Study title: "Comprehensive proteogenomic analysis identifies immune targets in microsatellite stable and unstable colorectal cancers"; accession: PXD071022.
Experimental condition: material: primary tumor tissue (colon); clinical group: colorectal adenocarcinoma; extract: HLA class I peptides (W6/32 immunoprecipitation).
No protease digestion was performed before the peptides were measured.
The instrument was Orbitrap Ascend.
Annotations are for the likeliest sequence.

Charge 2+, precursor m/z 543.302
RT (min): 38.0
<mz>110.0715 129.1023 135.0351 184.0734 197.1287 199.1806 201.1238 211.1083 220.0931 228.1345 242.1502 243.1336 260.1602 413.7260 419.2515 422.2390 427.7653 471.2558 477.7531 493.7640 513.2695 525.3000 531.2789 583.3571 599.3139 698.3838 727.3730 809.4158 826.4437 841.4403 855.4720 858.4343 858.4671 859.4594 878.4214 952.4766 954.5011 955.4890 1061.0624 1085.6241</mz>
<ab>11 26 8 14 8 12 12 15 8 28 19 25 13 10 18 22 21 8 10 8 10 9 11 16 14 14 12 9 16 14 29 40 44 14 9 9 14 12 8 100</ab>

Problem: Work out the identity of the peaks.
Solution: 260.1602 [y2 +QI]; 858.4671 [y7]; 493.7640 [y8++ +Q]; 228.1345 [b2 +VQ]; 583.3571 [b5 +KNI]; 698.3838 [b6 +D]; 826.4437 [b7 +Q]; 413.7260 [b7++]; 954.5011 [b8 +Q]; 477.7531 [b8++]; 242.1502 [y2-H2O]; 243.1336 [y2-NH3]; 841.4403 [y7-NH3]; 211.1083 [b2-NH3]; 809.4158 [b7-NH3]; 471.2558 [KNID internal]

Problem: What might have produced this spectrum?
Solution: VQKNIDQQI
Confidence: 99%

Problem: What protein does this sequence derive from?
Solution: Pre-mRNA-splicing factor 38B (PRPF38B, Q5VTL8), residues 225 to 233.

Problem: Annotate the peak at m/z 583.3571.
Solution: The peak at m/z 583.3571 belongs to b5, i.e. the first 5 residues (VQKNI), charge 1+.

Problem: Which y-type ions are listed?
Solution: y2, y7 and y8.

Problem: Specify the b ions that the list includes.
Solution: b2, b5, b6, b7 and b8.